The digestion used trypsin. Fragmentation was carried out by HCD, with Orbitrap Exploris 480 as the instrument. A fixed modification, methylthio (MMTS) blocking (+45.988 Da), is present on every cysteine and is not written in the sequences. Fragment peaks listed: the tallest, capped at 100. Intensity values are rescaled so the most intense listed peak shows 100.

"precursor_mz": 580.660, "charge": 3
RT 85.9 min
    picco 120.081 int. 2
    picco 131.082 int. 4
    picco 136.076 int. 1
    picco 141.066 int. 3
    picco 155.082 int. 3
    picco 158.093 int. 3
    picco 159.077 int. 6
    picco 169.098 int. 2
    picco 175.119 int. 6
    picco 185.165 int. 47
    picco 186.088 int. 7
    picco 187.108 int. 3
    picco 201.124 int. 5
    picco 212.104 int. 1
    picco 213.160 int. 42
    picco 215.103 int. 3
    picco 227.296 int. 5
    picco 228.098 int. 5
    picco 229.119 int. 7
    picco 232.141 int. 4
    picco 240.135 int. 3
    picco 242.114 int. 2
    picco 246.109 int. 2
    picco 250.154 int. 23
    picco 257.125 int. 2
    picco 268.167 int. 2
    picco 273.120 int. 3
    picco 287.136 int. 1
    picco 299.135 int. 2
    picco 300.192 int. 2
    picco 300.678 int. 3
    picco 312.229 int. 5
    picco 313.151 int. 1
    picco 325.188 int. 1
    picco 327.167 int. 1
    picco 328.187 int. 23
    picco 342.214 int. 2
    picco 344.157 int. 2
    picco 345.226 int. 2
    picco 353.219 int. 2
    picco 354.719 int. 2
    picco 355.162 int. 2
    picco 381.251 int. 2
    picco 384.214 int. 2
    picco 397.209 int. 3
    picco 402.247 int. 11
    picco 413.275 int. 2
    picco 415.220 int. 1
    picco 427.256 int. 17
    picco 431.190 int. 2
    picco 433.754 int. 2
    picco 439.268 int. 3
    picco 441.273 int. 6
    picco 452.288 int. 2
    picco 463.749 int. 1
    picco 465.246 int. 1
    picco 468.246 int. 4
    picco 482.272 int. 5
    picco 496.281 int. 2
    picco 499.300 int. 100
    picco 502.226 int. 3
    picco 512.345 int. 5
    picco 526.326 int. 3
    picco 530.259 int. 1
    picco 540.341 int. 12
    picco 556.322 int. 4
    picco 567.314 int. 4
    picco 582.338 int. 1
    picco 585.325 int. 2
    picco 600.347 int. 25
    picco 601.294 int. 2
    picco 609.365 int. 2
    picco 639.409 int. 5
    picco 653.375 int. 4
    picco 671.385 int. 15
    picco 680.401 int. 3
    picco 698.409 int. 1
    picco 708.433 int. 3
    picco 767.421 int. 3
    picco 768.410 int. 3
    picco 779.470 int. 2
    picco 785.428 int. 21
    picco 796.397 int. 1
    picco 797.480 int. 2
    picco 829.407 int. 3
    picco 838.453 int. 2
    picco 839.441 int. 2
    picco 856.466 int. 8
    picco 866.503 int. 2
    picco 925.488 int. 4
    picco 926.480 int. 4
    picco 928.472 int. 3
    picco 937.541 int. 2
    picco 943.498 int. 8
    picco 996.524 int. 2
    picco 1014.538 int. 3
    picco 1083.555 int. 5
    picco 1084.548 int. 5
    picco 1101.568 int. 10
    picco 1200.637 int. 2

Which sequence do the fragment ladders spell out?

The precursor at m/z 580.660, charge 3+, has a neutral mass of 1738.958 Da.

y series, C-terminal end first, starting from the mass of water plus a proton (19.018):
y1 175.119: +156.101 = R
y2 232.141: +57.022 = G
y3 345.226: +113.085 = L/I
y4 402.247: +57.021 = G
y5 499.300: +97.053 = P
y6 600.347: +101.047 = T
y7 671.385: +71.038 = A
y8 785.428: +114.043 = N
y9 856.466: +71.038 = A
y10 943.498: +87.032 = S
y11 1014.538: +71.040 = A
y12 1101.568: +87.030 = S
y13 1200.637: +99.069 = V
Delta mass, final y ion to intact peptide (MH+): 539.33 = unidentified residues

b series, N-terminal residue first, counted from a proton (1.007):
b2 213.160: +212.153 = a gap that could be L/I + V
b3 312.229: +99.069 = V
b4 427.256: +115.027 = D
b5 540.341: +113.085 = L/I
b6 639.409: +99.068 = V
b8 797.480: +158.071 = a gap that could be A + S, or G + T

That gives [gap 212.153]VDLVSASANATPGLGR; these steps do not settle the rest. Read L as L or I.

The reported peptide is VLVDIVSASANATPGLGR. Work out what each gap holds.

212.153 = VL (calculated 212.152)
Whole peptide: calculated 1738.958 Da, measured 1738.958.

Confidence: 0.99
Peak identities: 131.08 = internal SA-28 | 141.07 = internal SA-18 | 155.08 = internal PG | 158.09 = y1-17 | 159.08 = internal SA | 169.10 = internal VS-18 | 175.12 = y1 | 185.17 = a2 | 186.09 = internal AN | 187.11 = internal VS | 201.12 = internal DI-28 | 213.16 = b2 | 215.10 = internal VD | 228.10 = internal SAS-18 | 229.12 = internal DI | 232.14 = y2 | 246.11 = internal SAS | 250.15 = y5^2 | 257.13 = internal ANA | 268.17 = internal PGL | 273.12 = internal SAN | 287.14 = internal NAT | 300.19 = internal IVS | 300.68 = y6^2 | 312.23 = b3 | 325.19 = internal PGLG | 327.17 = internal ATPG | 328.19 = internal LVD | 344.16 = internal ASAN | 345.23 = y3 | 384.21 = y8-18^2 | 402.25 = y4 | 415.22 = internal DIVS | 427.26 = b4 | 441.27 = internal LVDI | 482.27 = y5-17 | 499.30 = y5 | 512.35 = a5 | 540.34 = b5 | 582.34 = y6-18 | 600.35 = y6 | 639.41 = b6 | 653.38 = y7-18 | 671.39 = y7 | 708.43 = b7-18 | 767.42 = y8-18 | 779.47 = b8-18 | 785.43 = y8 | 797.48 = b8 | 838.45 = y9-18 | 839.44 = y9-17 | 856.47 = y9 | 866.50 = b9-18 | 925.49 = y10-18 | 937.54 = b10-18 | 943.50 = y10 | 996.52 = y11-18 | 1014.54 = y11 | 1083.56 = y12-18 | 1084.55 = y12-17 | 1101.57 = y12 | 1200.64 = y13